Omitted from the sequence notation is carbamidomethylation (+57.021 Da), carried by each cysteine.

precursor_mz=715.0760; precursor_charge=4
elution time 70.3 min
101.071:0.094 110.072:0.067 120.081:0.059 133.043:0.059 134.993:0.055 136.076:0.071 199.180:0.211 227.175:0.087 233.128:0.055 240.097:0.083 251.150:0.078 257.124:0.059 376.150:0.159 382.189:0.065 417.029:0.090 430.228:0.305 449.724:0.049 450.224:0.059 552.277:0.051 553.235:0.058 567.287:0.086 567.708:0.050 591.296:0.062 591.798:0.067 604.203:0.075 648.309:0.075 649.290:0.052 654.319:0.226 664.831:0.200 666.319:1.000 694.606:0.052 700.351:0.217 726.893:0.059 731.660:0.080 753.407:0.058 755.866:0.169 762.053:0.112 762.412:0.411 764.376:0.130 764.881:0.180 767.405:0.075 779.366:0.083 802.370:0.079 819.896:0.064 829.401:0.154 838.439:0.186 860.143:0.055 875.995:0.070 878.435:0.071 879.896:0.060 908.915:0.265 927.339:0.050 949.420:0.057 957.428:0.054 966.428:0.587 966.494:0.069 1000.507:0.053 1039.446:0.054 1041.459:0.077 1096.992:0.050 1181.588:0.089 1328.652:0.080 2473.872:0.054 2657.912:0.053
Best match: IHTAENPYDCEQAFSQQAISHPGEK (0.99)
Elemental formula: C122H181N35O43S; Bonds covered: 16 of 24; Protein: Zinc finger protein 90 homolog (ZFP90, Q8TF47); Position in protein: 471-495; Measured neutral mass: 2856.275 Da; Stretches of unproven order: I1-H2, T3-E5, C10-E11, S15-Q16, P22-K25
Fragment matches: immonium Q = 101.071, immonium H = 110.072, immonium F = 120.081, immonium C(cam) = 133.043, immonium Y = 136.076, b2 = 251.150, QQ internal = 257.124, PYD internal = 376.150, b7^2 = 382.189, y4 = 430.228, b5 = 552.277, y5 = 567.287, y11^2 = 591.296, y11^2+i = 591.798, b6-H2O = 648.309, b6-NH3 = 649.290, y6 = 654.319, y12^2 = 664.831, b6 = 666.319, y13^2 = 700.351, y14-NH3^2 = 755.866, y14^2 = 764.376, y14^2+i = 764.881, y7 = 767.405, y15-H2O^2 = 819.896, y8 = 838.439, y16^2 = 908.915, y17-H2O^2 = 957.428, y17^2 = 966.428, y9 = 966.494, y18-NH3^2 = 1039.446, b9 = 1041.459, y11 = 1181.588, y12 = 1328.652

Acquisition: The sample was taken from Homo sapiens. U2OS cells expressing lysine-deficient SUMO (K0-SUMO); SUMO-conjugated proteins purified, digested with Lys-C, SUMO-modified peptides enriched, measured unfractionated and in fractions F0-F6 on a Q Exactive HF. The sample: strain: U2OS; material: cells; extract: SUMO-modified peptides enriched; method: Q Exactive HF, unfractionated; fraction: unfractionated. Fragmentation technique: HCD.